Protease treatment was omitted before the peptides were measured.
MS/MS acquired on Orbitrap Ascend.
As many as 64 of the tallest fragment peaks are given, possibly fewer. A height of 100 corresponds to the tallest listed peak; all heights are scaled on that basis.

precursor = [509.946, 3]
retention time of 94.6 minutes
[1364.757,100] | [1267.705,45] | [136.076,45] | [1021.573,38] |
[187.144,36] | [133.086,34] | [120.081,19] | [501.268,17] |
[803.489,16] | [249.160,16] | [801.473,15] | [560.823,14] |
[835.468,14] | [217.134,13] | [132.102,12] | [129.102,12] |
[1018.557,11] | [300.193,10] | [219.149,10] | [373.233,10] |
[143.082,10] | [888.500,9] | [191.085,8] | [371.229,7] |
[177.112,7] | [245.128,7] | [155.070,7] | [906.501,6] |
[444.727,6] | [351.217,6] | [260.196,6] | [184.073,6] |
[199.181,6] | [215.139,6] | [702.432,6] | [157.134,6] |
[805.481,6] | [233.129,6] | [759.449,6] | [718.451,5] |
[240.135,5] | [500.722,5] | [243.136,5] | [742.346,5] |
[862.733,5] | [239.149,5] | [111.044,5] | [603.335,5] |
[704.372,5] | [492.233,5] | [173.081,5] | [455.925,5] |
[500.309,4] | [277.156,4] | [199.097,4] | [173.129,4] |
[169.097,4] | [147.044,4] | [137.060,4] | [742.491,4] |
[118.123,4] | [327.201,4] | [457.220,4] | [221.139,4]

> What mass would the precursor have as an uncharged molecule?
It comes to 1526.816 Da, via (m/z − 1.00728) × 3.

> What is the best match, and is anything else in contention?
#1 YPFVFESRKEIL (near certain)

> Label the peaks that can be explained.
120.08 immonium F, 132.10 y1, 136.08 immonium Y, 233.13 a2, 371.23 int(KEI), 373.23 y6++, 560.82 y9++, 1021.57 y8, 1267.71 y10, 1364.76 y11

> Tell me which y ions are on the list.
y1, y6, y8, y9, y10 and y11.

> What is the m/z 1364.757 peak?
m/z 1364.757 corresponds to y11, i.e. the last 11 residues (PFVFESRKEIL), charge 1+.

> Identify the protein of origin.
TATA box-binding protein-like 1 (TBPL1, P62380), residues 175 to 186.